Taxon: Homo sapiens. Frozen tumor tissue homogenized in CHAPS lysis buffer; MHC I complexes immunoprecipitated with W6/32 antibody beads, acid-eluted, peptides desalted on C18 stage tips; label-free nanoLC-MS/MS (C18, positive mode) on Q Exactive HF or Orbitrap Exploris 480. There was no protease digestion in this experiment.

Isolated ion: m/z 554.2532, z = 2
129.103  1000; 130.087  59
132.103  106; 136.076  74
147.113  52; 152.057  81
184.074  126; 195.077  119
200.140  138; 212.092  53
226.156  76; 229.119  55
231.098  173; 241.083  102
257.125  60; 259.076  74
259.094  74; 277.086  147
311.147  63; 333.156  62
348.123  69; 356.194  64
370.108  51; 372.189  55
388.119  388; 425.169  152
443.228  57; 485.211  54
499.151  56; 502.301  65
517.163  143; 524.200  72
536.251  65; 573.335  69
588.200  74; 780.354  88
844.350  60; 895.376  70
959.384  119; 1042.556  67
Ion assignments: 132.10 -> y1 +L, 502.30 -> y4 +KQN, 573.34 -> y5 +A, 259.09 -> b2 +EE, 229.12 -> y2-17, 356.19 -> y3-18, 241.08 -> b2-18, 388.12 -> b3-18, 517.16 -> b4-18, 588.20 -> b5-18, 844.35 -> b7-18, 959.38 -> b8-17, 231.10 -> a2, 348.12 -> int. M(+15.99)EA
ID: EEM(+15.99)EAKQNL - near certain
Theoretical neutral mass: 1106.4914 Da
Precursor error: +0.4 ppm
Bonds covered: 4 of 8
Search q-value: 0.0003
Protein: Myosin-11 (MYH11, P35749)
Taxon: Homo sapiens
Order taken from the database: M3-E4, K6-N8